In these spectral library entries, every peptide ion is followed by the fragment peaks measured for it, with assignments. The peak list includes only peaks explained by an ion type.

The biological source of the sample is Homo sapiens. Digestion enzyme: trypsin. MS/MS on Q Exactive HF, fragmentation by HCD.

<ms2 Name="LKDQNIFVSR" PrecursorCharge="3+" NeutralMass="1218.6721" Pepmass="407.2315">
<mass>86.097 87.055 88.040 120.081 158.092 175.118 219.149 242.185 244.093 244.130 245.124 247.144 262.151 300.157 343.207 357.208 358.135 361.219 485.269 508.288 582.288 599.315 621.370 712.392 735.407</mass>
<I>100 2 2 36 6 20 6 2 4 2 11 2 15 2 2 2 4 38 4 57 9 12 2 2 2</I>
<label>"imm(L/I)" "imm(N)" "imm(D)" "imm(F)" "y1-NH3" "y1" "int(FV-CO)" "b2" "int(DQ)" "int(KD)" "y2-NH3" "int(FV)" "y2" "b5²⁺" "y3-H2O" "b3" "int(DQN)" "y3" "b4" "y4" "b5-NH3" "b5" "y5" "b6" "y6"</label>
</ms2>
Confidence in the match: confident, 99%